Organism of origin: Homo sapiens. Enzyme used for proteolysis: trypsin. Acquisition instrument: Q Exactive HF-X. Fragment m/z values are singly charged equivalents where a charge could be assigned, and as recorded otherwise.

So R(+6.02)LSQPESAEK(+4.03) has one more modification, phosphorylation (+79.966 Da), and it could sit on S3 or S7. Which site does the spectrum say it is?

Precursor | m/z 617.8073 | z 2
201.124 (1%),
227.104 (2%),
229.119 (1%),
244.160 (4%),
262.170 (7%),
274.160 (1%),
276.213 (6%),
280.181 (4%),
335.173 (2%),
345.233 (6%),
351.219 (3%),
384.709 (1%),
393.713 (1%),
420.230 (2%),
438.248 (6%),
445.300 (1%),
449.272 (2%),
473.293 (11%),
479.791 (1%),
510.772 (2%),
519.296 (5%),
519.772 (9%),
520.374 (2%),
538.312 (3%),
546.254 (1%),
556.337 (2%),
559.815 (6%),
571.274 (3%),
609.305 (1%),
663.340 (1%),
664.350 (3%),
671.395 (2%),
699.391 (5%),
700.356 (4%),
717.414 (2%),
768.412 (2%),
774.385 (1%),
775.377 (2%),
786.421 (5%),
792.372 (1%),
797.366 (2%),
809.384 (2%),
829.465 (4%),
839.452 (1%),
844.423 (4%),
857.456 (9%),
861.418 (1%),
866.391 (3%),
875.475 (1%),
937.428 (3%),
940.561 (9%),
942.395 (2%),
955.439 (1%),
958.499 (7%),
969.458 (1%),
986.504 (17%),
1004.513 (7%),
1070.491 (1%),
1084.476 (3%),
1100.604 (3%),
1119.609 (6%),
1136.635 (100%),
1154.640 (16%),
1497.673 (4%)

Putting the modification on S3 matches y4+ at 438.248, b4+ at 571.274 and y6+ at 664.350; putting it on S7 does not. With the modification at S3, the peptide reads R(+6.02)LS(+79.97)QPESAEK(+4.03).

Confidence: high, 99%
Labelled peaks: 262.170 = y2-H2O+, 276.213 = b2+, 280.181 = y2+, 345.233 = b3-H3PO4+, 351.219 = y3+, 393.713 = b7-H3PO4++, 438.248 = y4+, 473.293 = b4-H3PO4+, 571.274 = b4+, 609.305 = precursor-NH3++, 664.350 = y6+, 699.391 = b6-H3PO4+, 774.385 = y7-H2O+, 775.377 = y7-NH3+, 786.421 = b7-H3PO4+, 797.366 = b6+, 857.456 = b8-H3PO4+, 861.418 = y8-H3PO4+, 866.391 = b7-H2O+, 937.428 = b8-H2O+, 955.439 = b8+, 986.504 = b9-H3PO4+, 1084.476 = b9+